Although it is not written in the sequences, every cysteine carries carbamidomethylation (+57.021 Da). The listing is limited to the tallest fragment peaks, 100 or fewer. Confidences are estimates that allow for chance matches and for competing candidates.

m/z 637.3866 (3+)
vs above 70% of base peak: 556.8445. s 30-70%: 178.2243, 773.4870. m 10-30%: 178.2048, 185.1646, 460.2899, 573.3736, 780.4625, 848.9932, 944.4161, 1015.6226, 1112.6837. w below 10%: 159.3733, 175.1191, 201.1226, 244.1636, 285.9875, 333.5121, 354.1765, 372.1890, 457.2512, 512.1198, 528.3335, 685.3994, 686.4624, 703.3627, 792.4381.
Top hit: EK(gg)SIILPK(gg)SLISVVR
ID confidence: 0.85
PTMs: a diglycine remnant of ubiquitin on K2 and a diglycine remnant of ubiquitin on K8
Formula: C85H152N24O25
Theoretical neutral mass: 1909.1360 Da
Precursor mass error: +1.0 ppm
Share of listed intensity explained: 58%
Cleavages seen: 9 of 14
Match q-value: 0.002
Organism: Homo sapiens
Measured neutral mass: 1909.138 Da
Residues whose order the peaks leave open: E1-K2, S3-I5, S12-V14
Ions assigned: 175.1191 [y1]; 201.1226 [internal SI]; 354.1765 [b2-18]; 372.1890 [b2]; 460.2899 [y4]; 556.8445 [y9^2]; 573.3736 [y5]; 685.3994 [b5]; 686.4624 [y6]; 773.4870 [y7]; 780.4625 [b6-18]; 1015.6226 [y8]; 1112.6837 [y9]

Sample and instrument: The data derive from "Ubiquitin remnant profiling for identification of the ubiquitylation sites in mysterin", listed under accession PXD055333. Sample origin: Homo sapiens. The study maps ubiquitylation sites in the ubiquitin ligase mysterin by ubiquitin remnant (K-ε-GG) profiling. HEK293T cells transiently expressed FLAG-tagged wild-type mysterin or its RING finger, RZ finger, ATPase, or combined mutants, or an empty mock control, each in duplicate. Recorded for this sample: strain: HEK293T; material: cells; genotype: mysterin RING finger and ATPase mutant (H4014N/K2426A/K2775A) overexpression; extract: K-ε-GG ubiquitin remnant peptide enrichment. Cleaved with trypsin. Acquisition: HCD on Orbitrap Fusion Lumos.